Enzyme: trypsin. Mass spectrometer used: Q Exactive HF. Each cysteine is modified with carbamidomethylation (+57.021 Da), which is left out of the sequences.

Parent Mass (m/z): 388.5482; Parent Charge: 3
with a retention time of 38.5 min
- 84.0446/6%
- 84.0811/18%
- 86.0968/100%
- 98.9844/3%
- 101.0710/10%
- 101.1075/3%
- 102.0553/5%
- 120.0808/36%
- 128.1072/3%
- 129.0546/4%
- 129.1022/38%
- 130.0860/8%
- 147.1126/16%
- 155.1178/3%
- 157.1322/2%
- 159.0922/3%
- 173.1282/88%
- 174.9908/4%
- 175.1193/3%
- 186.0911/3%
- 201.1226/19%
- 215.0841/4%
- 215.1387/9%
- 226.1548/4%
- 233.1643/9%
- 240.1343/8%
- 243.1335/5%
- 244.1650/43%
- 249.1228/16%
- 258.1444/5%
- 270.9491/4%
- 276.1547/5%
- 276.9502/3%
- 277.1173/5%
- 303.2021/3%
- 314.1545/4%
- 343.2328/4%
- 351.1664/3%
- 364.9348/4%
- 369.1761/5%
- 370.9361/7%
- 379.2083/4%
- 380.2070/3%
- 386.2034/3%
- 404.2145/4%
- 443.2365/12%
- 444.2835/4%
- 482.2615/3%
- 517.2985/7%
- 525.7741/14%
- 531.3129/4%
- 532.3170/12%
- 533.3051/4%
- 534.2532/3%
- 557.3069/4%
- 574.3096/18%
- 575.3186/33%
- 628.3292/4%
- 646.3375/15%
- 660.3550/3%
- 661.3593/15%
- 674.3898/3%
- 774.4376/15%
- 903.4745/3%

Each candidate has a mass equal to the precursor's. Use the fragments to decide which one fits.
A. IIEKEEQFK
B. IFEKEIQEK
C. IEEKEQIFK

B

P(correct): 99%
Peaks accounted for:
- 86.0968: immonium L/I
- 129.1022: y(1)-H2O
- 120.0808: immonium F
- 84.0811: immonium K-NH3
- 147.1126: y(1)
- 646.3375: y(5)
- 774.4376: y(6)
- 525.7741: y(8)++
- 443.2365: y(7)-H2O++
- 101.0710: immonium Q
- 233.1643: a(2)
- 130.0860: y(1)-NH3
- 517.2985: y(4)
- 84.0446: immonium E-H2O
- 258.1444: y(2)-H2O
- 102.0553: immonium E
- 276.1547: y(2)
- 628.3292: y(5)-H2O
- 404.2145: y(3)
- 379.2083: y(6)-NH3++
- 534.2532: int FEKE
- 386.2034: y(3)-H2O
- 903.4745: y(7)
- 101.1075: immonium K